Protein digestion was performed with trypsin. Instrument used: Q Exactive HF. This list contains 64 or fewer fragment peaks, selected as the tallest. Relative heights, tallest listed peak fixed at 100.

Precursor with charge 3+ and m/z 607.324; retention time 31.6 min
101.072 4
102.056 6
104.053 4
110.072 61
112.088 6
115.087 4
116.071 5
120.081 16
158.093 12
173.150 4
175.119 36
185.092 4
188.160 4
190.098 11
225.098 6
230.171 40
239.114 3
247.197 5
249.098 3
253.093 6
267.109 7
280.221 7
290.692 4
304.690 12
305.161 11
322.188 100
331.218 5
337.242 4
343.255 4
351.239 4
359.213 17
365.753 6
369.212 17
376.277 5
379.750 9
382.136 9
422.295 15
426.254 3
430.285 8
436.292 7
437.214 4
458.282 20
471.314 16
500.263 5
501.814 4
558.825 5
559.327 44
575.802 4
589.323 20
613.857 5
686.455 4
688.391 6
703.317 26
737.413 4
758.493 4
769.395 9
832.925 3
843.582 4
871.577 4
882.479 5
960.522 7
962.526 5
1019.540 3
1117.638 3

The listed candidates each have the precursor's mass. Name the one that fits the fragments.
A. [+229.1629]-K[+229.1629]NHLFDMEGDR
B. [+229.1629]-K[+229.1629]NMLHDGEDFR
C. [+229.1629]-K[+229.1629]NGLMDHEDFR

The answer is C, [+229.1629]-K[+229.1629]NGLMDHEDFR. Ion matches (b and y): 3 for A, 4 for B and 12 for C.

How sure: almost certain
Interpreted peaks: 102.056 is imm E, 104.053 is imm M, 110.072 is imm H, 112.088 is imm R-NH3, 120.081 is imm F, 158.093 is y1-NH3, 175.119 is y1, 225.098 is int(DH-CO), 230.171 is whole tag, 239.114 is int(HE-CO), 249.098 is int(HE-H2O), 253.093 is int(DH), 267.109 is int(HE), 305.161 is y2-NH3, 322.188 is y2, 351.239 is b2 2+, 379.750 is b3 2+, 382.136 is int(DHE), 436.292 is b4 2+, 437.214 is y3, 501.814 is b5 2+, 559.327 is b6 2+, 703.317 is y5, 758.493 is b3, 843.582 is a4, 871.577 is b4, 1117.638 is b6